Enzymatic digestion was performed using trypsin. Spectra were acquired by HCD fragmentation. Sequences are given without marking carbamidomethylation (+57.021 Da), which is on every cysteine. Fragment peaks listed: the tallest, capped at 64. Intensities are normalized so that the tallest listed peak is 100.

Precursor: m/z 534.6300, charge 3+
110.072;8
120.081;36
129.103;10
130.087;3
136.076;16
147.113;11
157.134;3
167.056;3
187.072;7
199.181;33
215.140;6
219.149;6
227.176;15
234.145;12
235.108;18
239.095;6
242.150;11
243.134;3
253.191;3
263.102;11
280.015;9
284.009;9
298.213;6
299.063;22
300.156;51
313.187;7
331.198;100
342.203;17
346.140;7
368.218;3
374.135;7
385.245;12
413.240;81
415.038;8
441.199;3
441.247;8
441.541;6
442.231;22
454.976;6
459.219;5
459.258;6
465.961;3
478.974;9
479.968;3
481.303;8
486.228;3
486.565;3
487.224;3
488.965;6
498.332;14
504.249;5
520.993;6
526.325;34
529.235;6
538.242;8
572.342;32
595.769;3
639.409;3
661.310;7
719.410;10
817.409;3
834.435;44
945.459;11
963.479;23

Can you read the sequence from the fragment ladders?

Precursor at m/z 534.6300 and 3+, hence neutral mass 1600.868 Da.

With water plus a proton (19.018) as the starting point, the y ladder from the C-terminus reads:
y1 147.113: +128.095 = K
y2 234.145: +87.032 = S
y3 331.198: +97.053 = P
y4 459.258: +128.060 = Q
y5 572.342: +113.084 = L/I
y6 719.410: +147.068 = F
y7 834.435: +115.025 = a mass that would fit D
y8 963.479: +129.044 = E
Last y -> MH+ (whole peptide): 638.40 = an unresolved gap

For the b series, read from the N-terminus and start from a proton (1.007):
b2 227.176: +226.169 = a mass that would fit L/I + L/I
b3 342.203: +115.027 = D
b4 413.240: +71.037 = A
b5 526.325: +113.085 = L/I
b6 639.409: +113.084 = L/I

So far the sequence reads (226.169 Da)DALLE(115.025 Da)FLQPSK, with masses in place of the unread parts. Leu and Ile weigh the same, so both are written L.

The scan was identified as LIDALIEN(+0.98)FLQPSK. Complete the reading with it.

The gap of 226.169 is LI, calculated 226.168.
The gap of 115.025 is N(+0.98), calculated 115.027.
Peptide mass: 1600.871 Da (calculated).

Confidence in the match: very high
Fragment annotation: 147.113 is y1 | 234.145 is y2 | 331.198 is y3 | 459.258 is y4 | 572.342 is y5 | 719.410 is y6 | 834.435 is y7 | 963.479 is y8 | 227.176 is b2 | 342.203 is b3 | 413.240 is b4 | 526.325 is b5 | 639.409 is b6 | 129.103 is y1-H2O | 130.087 is y1-NH3 | 313.187 is y3-H2O | 441.247 is y4-H2O | 442.231 is y4-NH3 | 817.409 is y7-NH3 | 199.181 is a2 | 385.245 is a4 | 498.332 is a5 | 187.072 is internal DA | 215.140 is internal IE-CO | 235.108 is internal N(+0.98)F-CO | 242.150 is internal LQ | 243.134 is internal IE | 263.102 is internal N(+0.98)F | 298.213 is internal ALI | 300.156 is internal IDA | 504.249 is internal N(+0.98)FLQ | 120.081 is immonium F